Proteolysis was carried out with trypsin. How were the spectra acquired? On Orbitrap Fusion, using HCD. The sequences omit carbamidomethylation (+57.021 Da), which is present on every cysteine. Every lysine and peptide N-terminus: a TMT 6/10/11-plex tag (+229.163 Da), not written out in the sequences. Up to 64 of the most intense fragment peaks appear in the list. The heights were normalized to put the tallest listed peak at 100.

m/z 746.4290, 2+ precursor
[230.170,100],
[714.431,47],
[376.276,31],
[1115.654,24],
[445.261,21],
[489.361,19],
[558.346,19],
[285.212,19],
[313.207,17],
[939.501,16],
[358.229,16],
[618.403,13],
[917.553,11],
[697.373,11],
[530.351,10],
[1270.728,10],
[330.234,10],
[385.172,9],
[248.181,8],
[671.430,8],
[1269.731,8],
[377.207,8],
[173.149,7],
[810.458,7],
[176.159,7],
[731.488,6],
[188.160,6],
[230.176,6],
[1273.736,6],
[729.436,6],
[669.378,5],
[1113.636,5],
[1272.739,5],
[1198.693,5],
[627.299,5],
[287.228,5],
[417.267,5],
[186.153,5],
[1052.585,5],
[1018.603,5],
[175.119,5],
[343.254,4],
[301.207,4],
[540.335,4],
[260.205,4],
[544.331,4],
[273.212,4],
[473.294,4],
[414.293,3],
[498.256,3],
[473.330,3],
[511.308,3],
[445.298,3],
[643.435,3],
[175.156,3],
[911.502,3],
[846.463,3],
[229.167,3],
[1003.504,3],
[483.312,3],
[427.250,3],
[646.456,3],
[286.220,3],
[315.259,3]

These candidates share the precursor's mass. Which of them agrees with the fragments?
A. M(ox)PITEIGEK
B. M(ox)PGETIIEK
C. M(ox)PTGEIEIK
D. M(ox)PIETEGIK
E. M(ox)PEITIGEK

Select C (M(ox)PTGEIEIK).

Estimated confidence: confident
Peak identities:
376.276: y1
489.361: y2
618.403: y3
731.488: y4
917.553: y6
1018.603: y7
1115.654: y8
377.207: b1
1003.504: b7
511.308: b3-64
697.373: b5-64
810.458: b6-64
939.501: b7-64
1052.585: b8-64
714.431: precursor-64^2
230.170: intact tag